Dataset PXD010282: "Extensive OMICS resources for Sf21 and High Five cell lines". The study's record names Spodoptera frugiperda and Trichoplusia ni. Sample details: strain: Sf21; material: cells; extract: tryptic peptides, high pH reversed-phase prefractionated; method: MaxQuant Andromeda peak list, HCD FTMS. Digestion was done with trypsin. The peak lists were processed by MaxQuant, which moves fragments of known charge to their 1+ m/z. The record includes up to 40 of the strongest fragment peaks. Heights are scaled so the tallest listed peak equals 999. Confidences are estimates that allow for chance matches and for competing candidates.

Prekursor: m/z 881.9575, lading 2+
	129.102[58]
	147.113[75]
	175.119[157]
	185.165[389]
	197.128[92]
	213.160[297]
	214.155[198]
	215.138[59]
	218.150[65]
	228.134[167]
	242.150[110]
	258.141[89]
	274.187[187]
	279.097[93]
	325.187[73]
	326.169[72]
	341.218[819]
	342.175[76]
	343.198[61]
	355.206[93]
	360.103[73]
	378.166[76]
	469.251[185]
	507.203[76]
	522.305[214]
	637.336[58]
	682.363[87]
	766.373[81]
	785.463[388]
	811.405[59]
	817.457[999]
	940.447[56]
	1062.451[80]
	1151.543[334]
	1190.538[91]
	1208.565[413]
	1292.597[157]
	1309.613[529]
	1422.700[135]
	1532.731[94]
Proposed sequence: LVQITGPNEENVNHAK
Match probability: 0.99
PTMs: none | Formula: C75H123N23O26 | Error: -0.3 ppm | Matched intensity: 62% | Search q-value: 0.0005
What each peak is: [(129.102, "y1-H2O"), (147.113, "y1"), (185.165, "a2"), (197.128, "IT-H2O internal"), (213.160, "b2"), (214.155, "QI-CO internal"), (215.138, "IT internal"), (218.150, "y2"), (228.134, "VQ internal"), (242.150, "QI internal"), (325.187, "QIT-H2O internal"), (341.218, "b3"), (343.198, "QIT internal"), (355.206, "y3"), (469.251, "y4"), (682.363, "y6"), (811.405, "y7"), (940.447, "y8"), (1151.543, "y10"), (1208.565, "y11"), (1292.597, "y12-NH3"), (1309.613, "y12"), (1422.700, "y13"), (1532.731, "y14-H2O")]